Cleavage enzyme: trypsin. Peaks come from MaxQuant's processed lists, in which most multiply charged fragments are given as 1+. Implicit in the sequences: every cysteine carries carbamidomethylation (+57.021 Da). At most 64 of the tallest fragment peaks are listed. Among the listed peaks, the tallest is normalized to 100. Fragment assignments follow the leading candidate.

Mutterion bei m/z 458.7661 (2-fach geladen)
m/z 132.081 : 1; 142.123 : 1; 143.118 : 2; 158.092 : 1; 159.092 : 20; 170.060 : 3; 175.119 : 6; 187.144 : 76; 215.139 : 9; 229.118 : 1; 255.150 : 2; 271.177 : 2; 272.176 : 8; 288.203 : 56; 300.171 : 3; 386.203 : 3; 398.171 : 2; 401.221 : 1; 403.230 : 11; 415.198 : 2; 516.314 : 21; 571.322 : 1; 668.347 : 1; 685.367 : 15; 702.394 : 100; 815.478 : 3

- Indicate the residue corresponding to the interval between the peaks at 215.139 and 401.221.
  The observed gap, 186.082, agrees with the residue mass of tryptophan (W), 186.079.

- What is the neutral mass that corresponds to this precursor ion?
  From (m/z − 1.00728) × 2 we get 915.518 Da.

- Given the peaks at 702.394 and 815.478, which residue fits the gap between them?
  The interval measures 113.084 and matches leucine or isoleucine (L/I), residue mass 113.084.

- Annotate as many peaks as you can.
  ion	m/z
y1 +R	175.119
y2 +L	288.203
y3 +D	403.230
y4 +I	516.314
y5 +W	702.394
y6 +L	815.478
b2 +TL	215.139
b3 +W	401.221
y1-17	158.092
y2-17	271.177
y3-17	386.203
y5-17	685.367
a2	187.144
int ID	229.118
int LW-28	272.176
int LW	300.171
int WID	415.198
immonium W	159.092

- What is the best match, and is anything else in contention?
  TLWIDLR (confidence 99%)

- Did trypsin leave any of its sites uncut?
  None.